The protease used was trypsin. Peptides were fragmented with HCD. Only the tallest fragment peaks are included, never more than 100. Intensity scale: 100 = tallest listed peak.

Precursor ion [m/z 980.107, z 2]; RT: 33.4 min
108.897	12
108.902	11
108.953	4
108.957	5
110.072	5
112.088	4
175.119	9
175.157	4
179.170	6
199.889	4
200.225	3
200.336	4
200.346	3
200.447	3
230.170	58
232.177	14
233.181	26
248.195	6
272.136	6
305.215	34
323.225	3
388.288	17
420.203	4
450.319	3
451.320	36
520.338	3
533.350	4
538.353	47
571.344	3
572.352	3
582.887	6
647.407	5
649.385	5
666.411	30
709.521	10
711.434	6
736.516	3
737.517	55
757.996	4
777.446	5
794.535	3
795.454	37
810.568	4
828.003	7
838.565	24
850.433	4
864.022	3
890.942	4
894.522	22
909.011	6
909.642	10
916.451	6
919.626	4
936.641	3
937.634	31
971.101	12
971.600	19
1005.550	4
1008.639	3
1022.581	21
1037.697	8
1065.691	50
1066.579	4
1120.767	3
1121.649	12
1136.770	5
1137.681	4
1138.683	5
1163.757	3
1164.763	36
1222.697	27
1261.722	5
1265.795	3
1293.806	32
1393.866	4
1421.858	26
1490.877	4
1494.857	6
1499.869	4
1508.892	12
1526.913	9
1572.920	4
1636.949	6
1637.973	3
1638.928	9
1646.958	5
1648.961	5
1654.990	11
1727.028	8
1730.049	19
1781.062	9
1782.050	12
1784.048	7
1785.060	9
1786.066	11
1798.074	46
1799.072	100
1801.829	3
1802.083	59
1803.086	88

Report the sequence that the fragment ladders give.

The precursor appears at m/z 980.107 with charge 2+; its neutral mass is 1958.199 Da.

y ladder (C-terminus first), start = water + proton (19.018):
y1 451.320: +432.302 = K(+304.21)
y2 538.353: +87.033 = S
y3 666.411: +128.058 = Q
y4 795.454: +129.043 = E
y5 894.522: +99.068 = V
y6 1022.581: +128.059 = Q
y7 1121.649: +99.068 = V
y8 1222.697: +101.048 = T
From the final y ion to the full peptide (MH+): 736.51 = K(+304.21) with the terminal +304.21

Take a proton (1.007) as the start and read the b series from the N-terminus:
b1 737.517: +736.510 = K(+304.21) with the terminal +304.21
b2 838.565: +101.048 = T
b3 937.634: +99.069 = V
b4 1065.691: +128.057 = Q
b5 1164.763: +99.072 = V
b6 1293.806: +129.043 = E
b7 1421.858: +128.052 = Q
b8 1508.892: +87.034 = S
Between the last b ion and the whole peptide (MH+ - H2O): 432.30 = K(+304.21)

[TMTpro]-K[TMTpro]TVQVEQSK[TMTpro], calculated mass 1958.198 Da, is the peptide that was matched.

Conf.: 99%
What each peak is: 451.320 y1+, 538.353 y2+, 666.411 y3+, 795.454 y4+, 894.522 y5+, 1022.581 y6+, 1121.649 y7+, 1222.697 y8+, 737.517 b1+, 838.565 b2+, 937.634 b3+, 1065.691 b4+, 533.350 b4++, 1164.763 b5+, 582.887 b5++, 1293.806 b6+, 647.407 b6++, 1421.858 b7+, 711.434 b7++, 1508.892 b8+, 520.338 y2-H2O+, 649.385 y3-NH3+, 777.446 y4-H2O+, 1005.550 y6-NH3+, 919.626 b3-H2O+, 1490.877 b8-H2O+, 709.521 a1+, 810.568 a2+, 909.642 a3+, 1037.697 a4+, 1136.770 a5+, 1393.866 a7+, 971.101 parent-H2O++, 971.600 parent-NH3++, 305.215 intact tag